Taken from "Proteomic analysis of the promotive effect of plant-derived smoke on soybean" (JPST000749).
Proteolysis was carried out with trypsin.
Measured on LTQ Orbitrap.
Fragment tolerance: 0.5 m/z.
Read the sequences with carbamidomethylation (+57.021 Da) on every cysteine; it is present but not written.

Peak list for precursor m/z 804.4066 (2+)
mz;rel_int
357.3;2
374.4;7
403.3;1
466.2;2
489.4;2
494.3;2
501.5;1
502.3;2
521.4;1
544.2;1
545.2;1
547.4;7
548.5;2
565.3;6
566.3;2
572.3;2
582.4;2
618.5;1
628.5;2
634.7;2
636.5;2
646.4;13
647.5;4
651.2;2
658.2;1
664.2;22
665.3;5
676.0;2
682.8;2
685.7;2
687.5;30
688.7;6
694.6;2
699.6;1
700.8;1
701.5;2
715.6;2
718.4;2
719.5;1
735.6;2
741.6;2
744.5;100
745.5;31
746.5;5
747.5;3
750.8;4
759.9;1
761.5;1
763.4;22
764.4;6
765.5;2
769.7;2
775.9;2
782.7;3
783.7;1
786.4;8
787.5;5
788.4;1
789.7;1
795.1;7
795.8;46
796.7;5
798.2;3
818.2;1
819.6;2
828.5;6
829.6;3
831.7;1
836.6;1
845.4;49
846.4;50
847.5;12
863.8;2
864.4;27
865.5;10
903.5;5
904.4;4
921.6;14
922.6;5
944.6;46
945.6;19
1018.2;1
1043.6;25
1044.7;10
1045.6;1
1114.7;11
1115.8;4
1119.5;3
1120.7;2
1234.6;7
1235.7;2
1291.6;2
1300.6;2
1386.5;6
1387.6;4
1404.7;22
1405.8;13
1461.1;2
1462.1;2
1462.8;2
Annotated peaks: y8 at 744.5, b8-H2O at 846.4, y9 at 845.4, y10 at 944.6, parent-H2O 2+ at 795.8, y8 13C at 745.5, y7 at 687.5, b8 at 864.4, y11 at 1043.6, b7 at 763.4, b14 at 1404.7, b6 at 664.2, y10 13C at 945.6, b9 at 921.6, b6-H2O at 646.4, b14 13C at 1405.8, b8-H2O 13C at 847.5, y12 at 1114.7, y11 13C at 1044.7, b8 13C at 865.5, b5-H2O at 547.4, y4 at 374.4, b12 at 1234.6, b5 at 565.3, b7 13C at 764.4, y9-NH3 at 828.5, b6 13C at 665.3, b9 13C at 922.6, b9-H2O at 903.5, b6-H2O 13C at 647.5, y12 13C at 1115.8, y9-NH3 13C at 829.6, b11 at 1119.5, y5 at 489.4, b4 at 494.3, b5 13C at 566.3, y4-NH3 at 357.3, b12 13C at 1235.7, b5-H2O 13C at 548.5
Putative peptide: YGSWAVVTGPTDGIGK
Confidence in the match: 99%
Chemical formula: C73H110N18O23
Calculated mass: 1606.7991 Da
Matched intensity: 82%
Bond coverage: 9 of 15
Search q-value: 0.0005
Neutral mass: 1606.799 Da